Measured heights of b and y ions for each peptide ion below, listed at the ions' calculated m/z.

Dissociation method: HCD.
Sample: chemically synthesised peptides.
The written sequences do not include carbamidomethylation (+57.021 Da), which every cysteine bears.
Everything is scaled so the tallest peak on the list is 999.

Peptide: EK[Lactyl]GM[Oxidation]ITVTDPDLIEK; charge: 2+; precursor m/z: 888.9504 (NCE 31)
147.113|363 = y1+
276.155|234 = y2+
330.166|404 = b2+
387.187|361 = b3+
389.239|123 = y3+
424.215|97 = b7++
474.739|26 = b8++
502.324|298 = y4+
515.277|25 = y9++
534.223|103 = b4+
617.350|50 = y5+
622.343|7 = y11++
647.307|65 = b5+
714.403|999 = y6+
724.371|75 = y13++
829.430|166 = y7+
847.423|21 = b7+
930.478|354 = y8+
948.471|5 = b8+
1029.546|300 = y9+
1063.498|23 = b9+
1130.594|516 = y10+
1160.550|17 = b10+
1243.678|154 = y11+
1275.577|6 = b11+
1447.735|93 = y13+

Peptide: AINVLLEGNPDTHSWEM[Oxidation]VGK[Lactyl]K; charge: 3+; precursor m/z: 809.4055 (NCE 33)
147.113|104 = y1+
185.128|374 = b2+
299.171|999 = b3+
347.229|119 = y2+
398.240|484 = b4+
404.250|321 = y3+
503.319|107 = y4+
511.324|136 = b5+
595.287|22 = y9++
624.408|34 = b6+
645.811|83 = y10++
650.354|82 = y5+
703.324|13 = y11++
751.851|360 = y12++
753.451|14 = b7+
779.397|67 = y6+
808.872|55 = y13++
837.383|227 = y14++
901.904|169 = y15++
958.446|289 = y16++
965.476|86 = y7+
1011.983|6 = b18++
1014.988|208 = y17++
1052.508|192 = y8+
1064.523|39 = y18++
1121.544|29 = y19++
1189.567|115 = y9+
1290.615|108 = y10+
1405.642|30 = y11+
1502.694|164 = y12+
1616.737|9 = y13+
1673.759|30 = y14+
1802.801|12 = y15+

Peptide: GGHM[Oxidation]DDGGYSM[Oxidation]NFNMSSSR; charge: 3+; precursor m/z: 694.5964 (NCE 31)
115.050|17 = b2+
175.119|202 = y1+
252.109|440 = b3+
262.151|311 = y2+
284.131|36 = y5++
341.153|20 = y6++
349.183|200 = y3+
399.145|159 = b4+
436.215|506 = y4+
453.656|115 = b9++
497.172|48 = b10++
514.171|9 = b5+
545.226|63 = y9++
567.255|373 = y5+
570.690|38 = b11++
627.711|23 = b12++
629.198|105 = b6+
681.298|999 = y6+
686.220|41 = b7+
701.245|40 = b13++
743.241|314 = b8+
828.367|312 = y7+
906.305|184 = b9+
942.410|506 = y8+
993.337|70 = b10+
1140.372|26 = b11+
1254.415|39 = b12+

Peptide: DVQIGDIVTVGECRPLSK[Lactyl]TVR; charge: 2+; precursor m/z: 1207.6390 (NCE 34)
175.119|927 = y1+
215.103|334 = b2+
274.187|141 = y2+
343.161|999 = b3+
375.235|117 = y3+
456.245|279 = b4+
513.267|91 = b5+
575.351|57 = y4+
628.294|330 = b6+
662.383|133 = y5+
687.862|55 = y11++
741.378|216 = b7+
775.467|20 = y6+
840.446|76 = b8+
872.520|723 = y7+
941.494|43 = b9+
980.020|100 = y17++
1028.621|35 = y8+
1120.583|63 = b20++
1226.626|38 = b12+

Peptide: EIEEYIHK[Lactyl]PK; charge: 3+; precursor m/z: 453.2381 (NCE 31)
147.113|579 = y1+
243.134|214 = b2+
244.166|999 = y2+
291.174|503 = y4++
347.716|140 = y5++
429.248|839 = y6++
444.282|766 = y3+
493.769|393 = y7++
558.290|716 = y8++
581.341|928 = y4+
614.832|53 = y9++
664.282|18 = b5+
694.425|356 = y5+
777.367|17 = b6+
857.488|157 = y6+
986.531|19 = y7+
1114.542|6 = b8+
1115.573|29 = y8+

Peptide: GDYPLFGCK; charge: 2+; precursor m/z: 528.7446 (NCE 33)
147.113|225 = y1+
173.056|65 = b2+
307.143|105 = y2+
336.119|43 = b3+
361.189|310 = y6++
364.165|236 = y3+
433.172|23 = b4+
442.720|49 = y7++
511.233|516 = y4+
624.317|328 = y5+
721.370|999 = y6+
884.433|72 = y7+